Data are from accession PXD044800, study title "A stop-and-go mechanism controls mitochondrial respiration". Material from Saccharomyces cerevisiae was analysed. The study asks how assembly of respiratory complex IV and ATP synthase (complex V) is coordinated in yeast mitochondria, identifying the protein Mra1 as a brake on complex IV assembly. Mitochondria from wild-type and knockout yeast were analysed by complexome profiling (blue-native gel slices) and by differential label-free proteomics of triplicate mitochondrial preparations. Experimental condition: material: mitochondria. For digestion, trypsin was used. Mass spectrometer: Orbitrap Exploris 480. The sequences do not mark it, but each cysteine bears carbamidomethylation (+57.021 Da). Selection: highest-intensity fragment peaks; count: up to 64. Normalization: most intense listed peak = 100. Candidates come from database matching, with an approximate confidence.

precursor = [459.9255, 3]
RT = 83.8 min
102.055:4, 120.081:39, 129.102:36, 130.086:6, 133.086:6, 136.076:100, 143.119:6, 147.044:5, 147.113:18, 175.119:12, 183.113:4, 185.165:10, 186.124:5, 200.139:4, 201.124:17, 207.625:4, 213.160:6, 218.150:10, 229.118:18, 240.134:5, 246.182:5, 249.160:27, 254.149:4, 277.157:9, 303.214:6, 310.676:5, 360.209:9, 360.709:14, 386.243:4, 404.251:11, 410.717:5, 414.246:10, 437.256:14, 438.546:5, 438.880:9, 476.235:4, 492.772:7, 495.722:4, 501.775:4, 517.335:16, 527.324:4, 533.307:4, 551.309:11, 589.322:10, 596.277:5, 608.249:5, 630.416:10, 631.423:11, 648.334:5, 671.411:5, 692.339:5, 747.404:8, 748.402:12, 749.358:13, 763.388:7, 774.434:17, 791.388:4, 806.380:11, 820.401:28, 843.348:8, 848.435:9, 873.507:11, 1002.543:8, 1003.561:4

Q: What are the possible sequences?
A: YLVEVGKIEEAK
Estimated probability: 99%

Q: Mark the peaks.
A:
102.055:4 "E immonium", 120.081:39 "unknown", 129.102:36 "y1-H2O", 130.086:6 "y1-NH3", 133.086:6 "unknown", 136.076:100 "Y immonium", 143.119:6 "unknown", 147.044:5 "unknown", 147.113:18 "y1", 175.119:12 "unknown", 183.113:4 "unknown", 185.165:10 "unknown", 186.124:5 "unknown", 200.139:4 "y2-H2O", 201.124:17 "y2-NH3", 207.625:4 "unknown", 213.160:6 "unknown", 218.150:10 "y2", 229.118:18 "unknown", 240.134:5 "unknown", 246.182:5 "unknown", 249.160:27 "a2", 254.149:4 "unknown", 277.157:9 "b2", 303.214:6 "unknown", 310.676:5 "unknown", 360.209:9 "unknown", 360.709:14 "unknown", 386.243:4 "unknown", 404.251:11 "unknown", 410.717:5 "unknown", 414.246:10 "unknown", 437.256:14 "y8++", 438.546:5 "unknown", 438.880:9 "unknown", 476.235:4 "y4", 492.772:7 "y9-H2O++", 495.722:4 "unknown", 501.775:4 "y9++", 517.335:16 "unknown", 527.324:4 "unknown", 533.307:4 "unknown", 551.309:11 "y10++", 589.322:10 "y5", 596.277:5 "unknown", 608.249:5 "unknown", 630.416:10 "unknown", 631.423:11 "unknown", 648.334:5 "unknown", 671.411:5 "unknown", 692.339:5 "unknown", 747.404:8 "unknown", 748.402:12 "unknown", 749.358:13 "unknown", 763.388:7 "unknown", 774.434:17 "y7", 791.388:4 "unknown", 806.380:11 "unknown", 820.401:28 "unknown", 843.348:8 "unknown", 848.435:9 "unknown", 873.507:11 "y8", 1002.543:8 "y9", 1003.561:4 "unknown"
Likely co-fragmented peptide: KKDEFVILGTVK (3+), giving 246.182 y2 | 404.251 y4 | 517.335 y5 | 630.416 y6 | 648.334 b5 | 747.404 b6